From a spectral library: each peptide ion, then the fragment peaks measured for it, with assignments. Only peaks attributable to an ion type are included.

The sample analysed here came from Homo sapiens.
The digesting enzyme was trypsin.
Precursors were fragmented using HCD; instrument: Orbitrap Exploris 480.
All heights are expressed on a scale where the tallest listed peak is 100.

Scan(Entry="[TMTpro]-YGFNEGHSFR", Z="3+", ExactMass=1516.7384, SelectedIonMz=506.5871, peaks=[(110.071, 60, "imm(H)"), (112.087, 5, "imm(R-NH3)"), (120.081, 100, "imm(F)"), (136.076, 18, "imm(Y)"), (158.092, 10, "y1-NH3"), (167.093, 5, "int(GH-CO)"), (175.119, 40, "y1"), (195.088, 12, "int(GH)"), (207.113, 7, "int(SF-CO)"), (225.098, 5, "int(HS)"), (235.108, 4, "int(SF)"), (264.638, 6, "y4-H2O(2+)"), (273.643, 13, "y4(2+)"), (282.120, 5, "int(GHS)"), (305.214, 12, "cleaved tag"), (322.187, 9, "y2"), (409.219, 35, "y3"), (440.283, 9, "a1"), (468.278, 28, "b1"), (525.299, 68, "b2"), (546.278, 16, "y4"), (603.300, 30, "y5"), (644.373, 17, "a3"), (672.367, 19, "b3"), (714.332, 8, "y6-H2O"), (732.342, 11, "y6"), (786.410, 11, "b4"), (846.384, 10, "y7"), (1033.449, 5, "y9-NH3"), (1050.475, 11, "y9")])
Conf.: 99%

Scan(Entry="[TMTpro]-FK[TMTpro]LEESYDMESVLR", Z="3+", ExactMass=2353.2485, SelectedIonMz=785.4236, peaks=[(112.087, 12, "imm(R-NH3)"), (120.081, 52, "imm(F)"), (136.076, 51, "imm(Y)"), (158.092, 13, "y1-NH3"), (175.119, 100, "y1"), (271.177, 16, "y2-NH3"), (288.203, 13, "y2"), (305.215, 57, "cleaved tag"), (424.289, 13, "a1"), (452.283, 25, "b1"), (474.303, 36, "y4"), (671.897, 12, "b6(2+)"), (734.387, 88, "y6"), (810.942, 21, "b8(2+)"), (811.443, 27, "b8(2+) iso1"), (849.414, 13, "y7"), (1099.503, 14, "y9"), (1228.553, 19, "y10"), (1357.591, 14, "y11"), (1470.672, 12, "y12"), (1471.681, 14, "y12 iso1")])
Conf.: 99%

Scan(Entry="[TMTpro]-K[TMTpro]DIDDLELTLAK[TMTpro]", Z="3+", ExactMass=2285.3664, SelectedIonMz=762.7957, peaks=[(305.214, 29, "cleaved tag"), (426.775, 10, "b2(2+)"), (451.320, 100, "y1"), (522.357, 23, "y2"), (540.830, 10, "b4(2+)"), (598.344, 26, "b5(2+)"), (635.441, 10, "y3"), (654.886, 11, "b6(2+)"), (719.408, 25, "b7(2+)"), (736.487, 11, "y4"), (817.468, 9, "b9-H2O(2+)")])
Conf.: 98%